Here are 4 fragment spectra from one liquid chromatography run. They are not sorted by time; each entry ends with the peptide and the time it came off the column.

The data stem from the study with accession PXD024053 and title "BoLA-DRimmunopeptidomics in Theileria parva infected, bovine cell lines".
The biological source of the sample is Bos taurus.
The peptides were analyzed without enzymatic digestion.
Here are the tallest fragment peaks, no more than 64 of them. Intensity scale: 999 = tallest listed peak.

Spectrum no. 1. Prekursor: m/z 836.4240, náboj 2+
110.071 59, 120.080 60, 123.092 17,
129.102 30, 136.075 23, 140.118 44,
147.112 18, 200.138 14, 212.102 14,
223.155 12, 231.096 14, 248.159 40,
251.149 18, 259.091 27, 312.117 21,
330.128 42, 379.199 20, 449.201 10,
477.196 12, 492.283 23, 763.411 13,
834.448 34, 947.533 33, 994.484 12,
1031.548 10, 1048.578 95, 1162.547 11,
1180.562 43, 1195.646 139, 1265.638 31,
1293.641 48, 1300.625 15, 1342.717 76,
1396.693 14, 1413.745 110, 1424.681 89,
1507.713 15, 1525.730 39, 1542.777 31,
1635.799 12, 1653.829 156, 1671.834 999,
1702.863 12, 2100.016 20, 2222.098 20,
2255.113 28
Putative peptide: EEAFFTLARDIMTK
Confidence in the match: 99%
Competing matches: n/a
Ion assignments:
- y1, 147.11
- y2, 248.16
- y3, 379.20
- y4, 492.28
- y6, 763.41
- y7, 834.45
- y8, 947.53
- y9, 1048.58
- y10, 1195.65
- y11, 1342.72
- y12, 1413.75
- b2, 259.09
- b3, 330.13
- b4, 477.20
- b10, 1180.56
- b11, 1293.64
- b12, 1424.68
- b13, 1525.73
- y1-H2O, 129.10
- y9-NH3, 1031.55
- b3-H2O, 312.12
- b10-H2O, 1162.55
- b13-H2O, 1507.71
- a2, 231.10
- a4, 449.20
- a12, 1396.69
- p, 1671.83
- F immonium, 120.08
tR = 70.0 min

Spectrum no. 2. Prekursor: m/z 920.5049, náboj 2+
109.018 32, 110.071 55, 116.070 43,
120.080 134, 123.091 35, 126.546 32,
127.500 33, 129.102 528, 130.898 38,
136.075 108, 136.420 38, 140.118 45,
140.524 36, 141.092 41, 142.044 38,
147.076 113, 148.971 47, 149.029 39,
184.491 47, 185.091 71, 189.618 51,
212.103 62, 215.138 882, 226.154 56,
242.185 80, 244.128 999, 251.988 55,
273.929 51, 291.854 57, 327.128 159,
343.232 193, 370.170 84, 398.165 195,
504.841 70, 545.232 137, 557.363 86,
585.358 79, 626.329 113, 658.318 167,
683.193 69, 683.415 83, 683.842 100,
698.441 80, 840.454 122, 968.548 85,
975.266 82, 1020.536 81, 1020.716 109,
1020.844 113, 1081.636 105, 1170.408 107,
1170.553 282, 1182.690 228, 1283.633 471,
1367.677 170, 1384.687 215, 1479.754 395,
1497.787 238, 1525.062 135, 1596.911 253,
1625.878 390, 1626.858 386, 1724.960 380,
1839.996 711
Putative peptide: DPNAFLFDHLLTLKPV
Confidence in the match: 99%
Competing matches: n/a
Ion assignments:
- y2, 215.14
- y3, 343.23
- y5, 557.36
- y10, 1182.69
- y15, 1724.96
- b3, 327.13
- b4, 398.17
- b5, 545.23
- b6, 658.32
- b10, 1170.55
- b11, 1283.63
- b12, 1384.69
- b14, 1625.88
- b12-H2O^2, 683.84
- b13-H2O, 1479.75
- a2, 185.09
- a4, 370.17
- p, 1840.00
- PN internal, 212.10
- KP internal, 226.15
- LK internal, 242.19
- H immonium, 110.07
- F immonium, 120.08
tR = 79.5 min

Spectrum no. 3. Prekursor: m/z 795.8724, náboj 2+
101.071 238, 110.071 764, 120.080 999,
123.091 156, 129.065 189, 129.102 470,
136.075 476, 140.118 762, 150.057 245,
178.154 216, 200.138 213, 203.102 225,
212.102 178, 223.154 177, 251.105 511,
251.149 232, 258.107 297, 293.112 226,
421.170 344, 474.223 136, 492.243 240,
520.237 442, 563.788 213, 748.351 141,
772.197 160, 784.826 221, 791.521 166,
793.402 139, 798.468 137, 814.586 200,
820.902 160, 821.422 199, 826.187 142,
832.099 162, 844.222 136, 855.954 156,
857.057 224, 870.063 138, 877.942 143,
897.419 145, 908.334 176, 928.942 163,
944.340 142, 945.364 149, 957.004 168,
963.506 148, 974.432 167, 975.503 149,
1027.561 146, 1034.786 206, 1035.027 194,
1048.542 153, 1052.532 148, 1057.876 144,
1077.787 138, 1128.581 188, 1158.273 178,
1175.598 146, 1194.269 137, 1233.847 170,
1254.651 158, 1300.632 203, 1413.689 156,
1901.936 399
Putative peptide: GAEYVVESTGVFTTM
Confidence in the match: 99%
Competing matches: n/a
Ion assignments:
- y1, 150.06
- y2, 251.11
- b2, 129.07
- b3, 258.11
- b4, 421.17
- b5, 520.24
- b7, 748.35
- a2, 101.07
- a5, 492.24
- F immonium, 120.08
- Y immonium, 136.08
tR = 74.8 min

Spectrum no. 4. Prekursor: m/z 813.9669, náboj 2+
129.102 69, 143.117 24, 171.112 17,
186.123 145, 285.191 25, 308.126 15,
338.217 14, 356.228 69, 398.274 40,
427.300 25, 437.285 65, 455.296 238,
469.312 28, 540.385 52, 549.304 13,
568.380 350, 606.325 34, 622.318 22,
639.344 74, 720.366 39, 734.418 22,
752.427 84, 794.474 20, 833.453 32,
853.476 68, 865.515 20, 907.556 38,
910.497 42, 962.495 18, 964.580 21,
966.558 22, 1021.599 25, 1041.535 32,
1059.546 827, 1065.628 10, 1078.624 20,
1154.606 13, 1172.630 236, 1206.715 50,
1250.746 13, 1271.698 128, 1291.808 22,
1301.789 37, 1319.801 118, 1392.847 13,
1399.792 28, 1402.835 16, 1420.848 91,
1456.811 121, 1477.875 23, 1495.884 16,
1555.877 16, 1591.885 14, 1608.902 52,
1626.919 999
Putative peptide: AVGKVIPELNGKLTGM
Confidence in the match: 99%
Competing matches: n/a
Ion assignments:
- y3, 308.13
- y5, 549.30
- y6, 606.33
- y7, 720.37
- y8, 833.45
- y9, 962.50
- y10, 1059.55
- y11, 1172.63
- y12, 1271.70
- y13, 1399.79
- y14, 1456.81
- y15, 1555.88
- b2, 171.11
- b4, 356.23
- b5, 455.30
- b6, 568.38
- b8, 794.47
- b9, 907.56
- b10, 1021.60
- b11, 1078.62
- b12, 1206.72
- b13, 1319.80
- b14, 1420.85
- b15, 1477.88
- y10-H2O, 1041.54
- b4-H2O, 338.22
- b5-H2O, 437.29
- b13-H2O, 1301.79
- b14-H2O, 1402.84
- a2, 143.12
- a5, 427.30
- a6, 540.39
- a13, 1291.81
- a14, 1392.85
- p, 1626.92
- GK internal, 186.12
- VGK internal, 285.19
- GKVI internal, 398.27
- PELNGK internal, 639.34
tR = 51.4 min